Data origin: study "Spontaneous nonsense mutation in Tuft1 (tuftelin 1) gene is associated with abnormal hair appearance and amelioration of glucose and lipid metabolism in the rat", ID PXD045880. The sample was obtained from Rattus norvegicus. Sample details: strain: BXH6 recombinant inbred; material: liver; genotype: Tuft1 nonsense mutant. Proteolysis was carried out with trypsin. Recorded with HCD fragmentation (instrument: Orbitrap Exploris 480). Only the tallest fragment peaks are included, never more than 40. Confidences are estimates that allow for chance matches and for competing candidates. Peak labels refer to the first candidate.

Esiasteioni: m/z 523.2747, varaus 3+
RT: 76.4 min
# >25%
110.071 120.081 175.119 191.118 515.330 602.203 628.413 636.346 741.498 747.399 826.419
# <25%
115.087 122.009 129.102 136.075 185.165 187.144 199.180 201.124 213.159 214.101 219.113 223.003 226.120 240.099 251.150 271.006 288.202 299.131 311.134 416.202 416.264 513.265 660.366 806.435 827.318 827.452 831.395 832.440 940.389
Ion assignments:
Imm-H 110.071
y1 175.119
b2 251.150
y2 288.202
y3 416.264
y4 515.330
b5 602.203
y5 628.413
y6 741.498
b7 827.318
b8 940.389
Candidate: IHC[Methylthio]SDPQLIVQLR
Estimated probability: 99%
Precursor mass error: +0.8 ppm
Backbone bonds with an ion: 8 of 12
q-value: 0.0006
Protein match: Tumor necrosis factor receptor type 1-associated DEATH domain protein (Tradd, A0ABK0LCX6)
Residues: 64-76
Species: Rattus norvegicus